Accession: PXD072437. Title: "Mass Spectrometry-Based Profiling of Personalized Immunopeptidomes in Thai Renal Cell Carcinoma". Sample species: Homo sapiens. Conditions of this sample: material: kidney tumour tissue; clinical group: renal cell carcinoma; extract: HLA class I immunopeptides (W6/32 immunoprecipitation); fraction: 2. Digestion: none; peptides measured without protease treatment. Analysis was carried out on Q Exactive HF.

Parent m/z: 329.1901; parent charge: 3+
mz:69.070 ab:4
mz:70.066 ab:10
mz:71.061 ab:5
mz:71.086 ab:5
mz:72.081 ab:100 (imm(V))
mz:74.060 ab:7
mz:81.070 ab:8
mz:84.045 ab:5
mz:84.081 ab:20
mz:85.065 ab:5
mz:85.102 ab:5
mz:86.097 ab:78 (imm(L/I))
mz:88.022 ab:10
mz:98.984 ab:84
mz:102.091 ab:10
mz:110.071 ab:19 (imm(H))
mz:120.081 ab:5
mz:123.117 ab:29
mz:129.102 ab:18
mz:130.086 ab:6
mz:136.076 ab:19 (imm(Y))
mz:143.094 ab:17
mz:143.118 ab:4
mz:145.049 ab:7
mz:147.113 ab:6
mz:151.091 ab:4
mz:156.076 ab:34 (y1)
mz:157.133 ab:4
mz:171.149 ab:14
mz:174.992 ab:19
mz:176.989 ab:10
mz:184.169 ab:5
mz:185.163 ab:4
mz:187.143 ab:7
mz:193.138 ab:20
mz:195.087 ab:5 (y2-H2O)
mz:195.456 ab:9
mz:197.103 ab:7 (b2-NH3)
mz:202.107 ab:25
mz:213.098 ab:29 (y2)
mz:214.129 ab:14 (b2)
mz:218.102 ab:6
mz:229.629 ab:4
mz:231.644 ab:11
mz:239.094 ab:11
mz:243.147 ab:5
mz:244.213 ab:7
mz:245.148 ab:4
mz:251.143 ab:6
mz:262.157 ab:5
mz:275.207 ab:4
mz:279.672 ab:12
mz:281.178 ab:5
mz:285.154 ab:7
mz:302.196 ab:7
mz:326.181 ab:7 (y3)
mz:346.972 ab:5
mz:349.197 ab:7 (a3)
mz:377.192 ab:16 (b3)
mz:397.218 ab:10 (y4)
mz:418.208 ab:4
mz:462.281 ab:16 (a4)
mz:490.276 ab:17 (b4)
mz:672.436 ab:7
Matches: {"GRYLVALGH": "99%"}
Modified residues: none; Chemical formula: C45H72N14O11; Mass error: -2.1 ppm; Matched intensity: 43%; Bond coverage: 7 of 8; Protein match: PDZ and LIM domain protein 7 (PDLIM7, Q9NR12); Residues: 291-299; Species: Homo sapiens; Precursor neutral mass: 984.548 Da; Order not fixed by the main ion series: G1-R2